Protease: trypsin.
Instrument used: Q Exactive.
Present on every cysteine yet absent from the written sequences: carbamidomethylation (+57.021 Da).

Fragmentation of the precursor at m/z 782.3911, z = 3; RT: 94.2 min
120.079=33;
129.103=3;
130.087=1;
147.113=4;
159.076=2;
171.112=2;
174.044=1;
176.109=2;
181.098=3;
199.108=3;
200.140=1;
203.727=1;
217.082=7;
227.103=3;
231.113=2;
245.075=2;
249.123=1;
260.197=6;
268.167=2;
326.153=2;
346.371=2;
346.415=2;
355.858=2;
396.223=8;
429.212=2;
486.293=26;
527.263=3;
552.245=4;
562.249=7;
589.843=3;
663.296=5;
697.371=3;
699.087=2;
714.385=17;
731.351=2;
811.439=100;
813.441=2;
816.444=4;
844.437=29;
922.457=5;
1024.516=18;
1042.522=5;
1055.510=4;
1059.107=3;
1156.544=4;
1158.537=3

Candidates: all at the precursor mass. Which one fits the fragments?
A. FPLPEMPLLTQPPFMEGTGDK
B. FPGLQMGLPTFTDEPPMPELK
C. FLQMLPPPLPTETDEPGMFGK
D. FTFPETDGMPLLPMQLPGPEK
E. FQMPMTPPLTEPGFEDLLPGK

Choice B (FPGLQMGLPTFTDEPPMPELK).

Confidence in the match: confident, 99%
Ion assignments:
120.079 imm F
129.103 y(1)-H2O
130.087 y(1)-NH3
147.113 y(1)
171.112 int(GL)
181.098 int(PT-H2O)
199.108 int(PT)
217.082 int(TD)
227.103 int(EP)
231.113 int(TF-H2O)
245.075 int(DE)
249.123 int(TF)
260.197 y(2)
268.167 int(PGL)
326.153 int(PPM)
396.223 int(PGLQ)
486.293 y(4)
527.263 int(PGLQM)
552.245 int(PPMPE)
562.249 int(PTFTD)
714.385 y(6)
731.351 b(7)
811.439 y(7)
816.444 a(8)
844.437 b(8)
1024.516 b(10)-H2O
1055.510 y(9)
1156.544 y(10)